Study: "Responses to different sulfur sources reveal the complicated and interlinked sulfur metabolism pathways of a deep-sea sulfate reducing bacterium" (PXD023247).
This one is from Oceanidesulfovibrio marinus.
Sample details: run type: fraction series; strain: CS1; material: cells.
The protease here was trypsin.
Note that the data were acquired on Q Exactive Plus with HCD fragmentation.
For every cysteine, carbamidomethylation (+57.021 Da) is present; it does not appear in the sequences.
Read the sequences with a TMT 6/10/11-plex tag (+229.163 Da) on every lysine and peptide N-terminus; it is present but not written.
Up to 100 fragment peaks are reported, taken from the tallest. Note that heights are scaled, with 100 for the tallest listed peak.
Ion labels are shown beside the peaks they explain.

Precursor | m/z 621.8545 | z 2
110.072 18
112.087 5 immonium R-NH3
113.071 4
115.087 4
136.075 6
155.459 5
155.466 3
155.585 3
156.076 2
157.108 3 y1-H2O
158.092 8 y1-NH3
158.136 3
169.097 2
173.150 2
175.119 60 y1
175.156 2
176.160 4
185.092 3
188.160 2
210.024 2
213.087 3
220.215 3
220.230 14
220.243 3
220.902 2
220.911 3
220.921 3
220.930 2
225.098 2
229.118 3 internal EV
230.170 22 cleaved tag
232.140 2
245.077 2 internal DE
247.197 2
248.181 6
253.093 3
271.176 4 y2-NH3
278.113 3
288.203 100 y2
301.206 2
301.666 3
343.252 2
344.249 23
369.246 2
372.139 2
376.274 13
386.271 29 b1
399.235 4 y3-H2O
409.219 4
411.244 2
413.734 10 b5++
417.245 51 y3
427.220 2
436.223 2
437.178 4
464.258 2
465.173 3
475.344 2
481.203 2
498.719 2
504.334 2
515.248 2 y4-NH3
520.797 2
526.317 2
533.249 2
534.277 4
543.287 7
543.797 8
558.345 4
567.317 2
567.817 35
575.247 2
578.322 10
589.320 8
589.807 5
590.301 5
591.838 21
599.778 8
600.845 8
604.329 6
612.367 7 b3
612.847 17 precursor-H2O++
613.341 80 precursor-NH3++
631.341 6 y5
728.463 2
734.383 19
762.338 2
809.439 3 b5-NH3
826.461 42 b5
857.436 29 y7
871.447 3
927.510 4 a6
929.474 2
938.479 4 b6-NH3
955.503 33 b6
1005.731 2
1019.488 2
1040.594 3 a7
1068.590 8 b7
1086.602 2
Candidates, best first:
- RPEVDELR, probability 90%
Elemental formula: C50[13C]4H92N15[15N]O17; Monoisotopic mass: 1241.6931 Da; Mass error: +1.1 ppm; Explained intensity: 60%; Backbone bonds with an ion: 5 of 7; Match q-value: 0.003; Measured neutral mass: 1241.694 Da